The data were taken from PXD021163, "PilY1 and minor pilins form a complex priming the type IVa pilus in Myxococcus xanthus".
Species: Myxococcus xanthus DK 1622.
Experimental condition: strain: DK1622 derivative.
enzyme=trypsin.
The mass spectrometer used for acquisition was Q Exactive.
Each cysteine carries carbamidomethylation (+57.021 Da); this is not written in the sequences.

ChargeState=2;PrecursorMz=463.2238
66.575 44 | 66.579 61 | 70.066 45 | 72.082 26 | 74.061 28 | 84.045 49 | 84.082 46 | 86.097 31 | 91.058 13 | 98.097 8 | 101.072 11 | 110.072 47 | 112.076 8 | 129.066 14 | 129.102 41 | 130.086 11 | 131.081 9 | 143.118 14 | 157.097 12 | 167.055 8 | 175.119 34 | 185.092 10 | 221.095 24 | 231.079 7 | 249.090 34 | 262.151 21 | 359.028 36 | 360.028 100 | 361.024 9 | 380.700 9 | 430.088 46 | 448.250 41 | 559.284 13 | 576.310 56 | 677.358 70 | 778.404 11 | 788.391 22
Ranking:
* M(+15.99)TTQSVSR	99%
Mods: oxidation on M1 | Precursor mass error: -0.5 ppm | Intensity explained: 41% | Bond coverage: 6 of 7 | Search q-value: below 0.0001 | Protein's organism: Myxococcus xanthus | Observed mass: 924.433 Da | Order taken from the database: S5-V6
Peak assignments: {"175.119": "y1", "262.151": "y2", "448.250": "y4", "576.310": "y5", "677.358": "y6", "778.404": "y7", "249.090": "b2", "559.284": "y5-NH3", "380.700": "y7-H2O(2+)", "185.092": "b2-CH4SO", "231.079": "b2-H2O", "221.095": "a2", "72.082": "immonium V", "74.061": "immonium T", "84.045": "immonium Q-NH3", "101.072": "immonium Q"}